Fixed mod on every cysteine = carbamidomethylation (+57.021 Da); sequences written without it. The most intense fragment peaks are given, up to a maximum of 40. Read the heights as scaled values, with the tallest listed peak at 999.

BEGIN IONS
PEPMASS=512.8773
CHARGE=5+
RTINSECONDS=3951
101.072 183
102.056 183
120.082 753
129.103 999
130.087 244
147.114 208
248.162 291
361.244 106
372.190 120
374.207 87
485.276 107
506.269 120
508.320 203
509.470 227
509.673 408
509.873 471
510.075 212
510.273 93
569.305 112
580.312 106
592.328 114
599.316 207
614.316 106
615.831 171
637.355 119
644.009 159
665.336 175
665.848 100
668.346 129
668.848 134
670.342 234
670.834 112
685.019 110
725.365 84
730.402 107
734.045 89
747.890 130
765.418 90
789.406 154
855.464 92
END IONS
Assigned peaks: 101.072 imm. Q | 102.056 imm. E | 120.082 imm. F | 129.103 y1-H2O | 130.087 y1-NH3 | 147.114 y1 | 248.162 y2 | 361.244 y3 | 372.190 b3 | 374.207 y6-H2O++ | 485.276 b4 | 508.320 y4 | 509.470 precursor-NH3^5 | 509.673 precursor-NH3^5 iso1 | 509.873 precursor-NH3^5 iso2 | 510.075 precursor-NH3^5 iso3 | 569.305 y14+++ | 580.312 y9++ | 592.328 b10++ | 599.316 b15+++ | 614.316 b5 | 615.831 y10++ | 637.355 y5 | 665.848 b11++ | 685.019 b17+++ | 730.402 y18+++ | 734.045 b18+++ | 765.418 y6 | 789.406 y13++ | 855.464 b7
Best match: KNELEQLKEAFAKEHQEFLTK
Estimated confidence: confident
Next best: nothing close
Mods: none
Theoretical neutral mass: 2559.3333 Da
Precursor mass error: +6.6 ppm
Matched intensity: 83%

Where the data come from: Origin (species): Homo sapiens. Sample details: extract: whole proteome; method: triplex SILAC (light/medium/heavy), basic reversed-phase fractionation, Q Exactive; silac mix: light DMSO, medium lenalidomide 1 uM, heavy lenalidomide 10 uM; fraction: 15. enzyme=trypsin. Acquired with HCD fragmentation.